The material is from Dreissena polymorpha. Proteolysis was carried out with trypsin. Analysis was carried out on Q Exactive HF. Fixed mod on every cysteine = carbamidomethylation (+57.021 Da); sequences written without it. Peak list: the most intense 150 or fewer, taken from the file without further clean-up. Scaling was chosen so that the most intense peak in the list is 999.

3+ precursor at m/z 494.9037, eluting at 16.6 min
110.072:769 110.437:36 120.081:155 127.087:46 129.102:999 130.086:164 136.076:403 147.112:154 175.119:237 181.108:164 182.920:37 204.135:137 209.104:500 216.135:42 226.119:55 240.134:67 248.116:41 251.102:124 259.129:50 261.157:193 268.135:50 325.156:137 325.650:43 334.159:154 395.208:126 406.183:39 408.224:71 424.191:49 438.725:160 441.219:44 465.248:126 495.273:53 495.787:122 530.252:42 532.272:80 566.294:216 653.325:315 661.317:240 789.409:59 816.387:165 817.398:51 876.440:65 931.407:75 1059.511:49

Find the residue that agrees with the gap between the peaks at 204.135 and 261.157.
The spacing comes out at 57.022. That corresponds to glycine (G), residue mass 57.021.

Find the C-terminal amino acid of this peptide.
Lysine (K)

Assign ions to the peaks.
- 147.112: y1 +K
- 204.135: y2 +G
- 261.157: y3 +G
- 408.224: y4 +F
- 465.248: y5 +G
- 566.294: y6 +T
- 653.325: y7 +S
- 816.387: y8 +Y
- 931.407: y9 +D
- 1059.511: y10 +K
- 530.252: y10^2
- 209.104: b2 +HA
- 424.191: b4 +SQ
- 334.159: b6^2 +KD
- 129.102: y1-18
- 130.086: y1-17
- 406.183: b4-18
- 325.156: b6-18^2
- 325.650: b6-17^2
- 181.108: a2
- 268.135: a3
- 251.102: int YS
- 110.072: H immonium
- 120.081: F immonium
- 136.076: Y immonium

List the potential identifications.
HASQKDYSTGFGGK
Certainty: 99%
Alternatives: none close